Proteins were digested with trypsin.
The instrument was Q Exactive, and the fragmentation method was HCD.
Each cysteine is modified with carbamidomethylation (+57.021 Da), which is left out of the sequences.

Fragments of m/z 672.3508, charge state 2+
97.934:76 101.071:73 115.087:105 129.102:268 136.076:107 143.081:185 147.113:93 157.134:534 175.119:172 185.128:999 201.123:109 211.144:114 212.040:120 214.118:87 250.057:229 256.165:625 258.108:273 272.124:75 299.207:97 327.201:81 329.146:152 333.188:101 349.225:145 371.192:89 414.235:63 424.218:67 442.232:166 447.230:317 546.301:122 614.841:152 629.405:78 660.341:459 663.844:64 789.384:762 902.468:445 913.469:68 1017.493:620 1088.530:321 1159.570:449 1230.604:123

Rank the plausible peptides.
IAAADLENVNSAR - very high, 99%

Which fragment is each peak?
175.119 y1 | 333.188 y3 | 447.230 y4 | 546.301 y5 | 660.341 y6 | 789.384 y7 | 902.468 y8 | 1017.493 y9 | 1088.530 y10 | 1159.570 y11 | 1230.604 y12 | 185.128 b2 | 256.165 b3 | 327.201 b4 | 442.232 b5 | 424.218 b5-H2O | 157.134 a2 | 299.207 a4 | 414.235 a5 | 115.087 int(AA-CO) | 143.081 int(AA) | 214.118 int(NV) | 258.108 int(AAD) | 329.146 int(AAAD) | 371.192 int(AADL)

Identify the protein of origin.
ubiquitinyl hydrolase 1 (NEMVEDRAFT_v1g90769, A7RRA0), residues 113 to 125.